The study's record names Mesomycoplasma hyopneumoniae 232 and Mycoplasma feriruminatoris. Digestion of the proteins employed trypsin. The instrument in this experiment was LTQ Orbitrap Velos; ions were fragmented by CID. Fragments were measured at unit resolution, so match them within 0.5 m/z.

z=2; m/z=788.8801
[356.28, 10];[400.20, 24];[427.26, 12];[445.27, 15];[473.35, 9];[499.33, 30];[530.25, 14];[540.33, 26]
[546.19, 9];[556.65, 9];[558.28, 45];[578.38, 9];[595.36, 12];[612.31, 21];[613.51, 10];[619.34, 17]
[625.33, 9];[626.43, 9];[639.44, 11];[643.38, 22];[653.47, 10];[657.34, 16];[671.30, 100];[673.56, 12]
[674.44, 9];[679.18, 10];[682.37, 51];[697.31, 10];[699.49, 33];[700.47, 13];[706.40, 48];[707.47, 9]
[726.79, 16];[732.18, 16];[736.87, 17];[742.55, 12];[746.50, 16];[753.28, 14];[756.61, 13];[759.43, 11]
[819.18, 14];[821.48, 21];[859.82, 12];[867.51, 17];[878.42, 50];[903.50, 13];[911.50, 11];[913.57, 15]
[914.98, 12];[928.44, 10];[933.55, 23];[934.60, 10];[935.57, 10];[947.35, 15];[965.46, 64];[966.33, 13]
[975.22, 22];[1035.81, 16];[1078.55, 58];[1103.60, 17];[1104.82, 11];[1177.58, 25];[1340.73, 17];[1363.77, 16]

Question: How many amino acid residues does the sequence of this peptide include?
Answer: Residue count: 14.

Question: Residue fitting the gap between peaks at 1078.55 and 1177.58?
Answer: It works out to 99.03, which fits valine (V) (residue mass 99.07).

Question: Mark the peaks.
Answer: 400.20 is b3; 499.33 is b4; 546.19 is y5; 595.36 is b5-17; 612.31 is b5; 657.34 is y6-17; 682.37 is b6-17 or y12^2; 699.49 is b6; 700.47 is b6+i; 706.40 is b13^2; 821.48 is y7; 878.42 is y8; 903.50 is b8; 965.46 is y9; 966.33 is y9+i; 1078.55 is y10; 1177.58 is y11; 1340.73 is b12; 1363.77 is y12

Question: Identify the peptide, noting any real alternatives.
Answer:
* NVWVLSGFQHGDAF	99%

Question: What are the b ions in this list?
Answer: b3, b4, b5, b6, b8, b12 and b13.

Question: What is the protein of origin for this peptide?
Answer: ABC transporter substrate-binding protein PnrA-like domain-containing protein (mhp623, Q5ZZT4, Mesomycoplasma hyopneumoniae), residues 136 to 149.

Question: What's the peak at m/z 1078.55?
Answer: m/z 1078.55 is due to y10, that is, the last 10 residues (LSGFQHGDAF), charge 1+.

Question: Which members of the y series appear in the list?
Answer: y5, y7, y8, y9, y10, y11 and y12.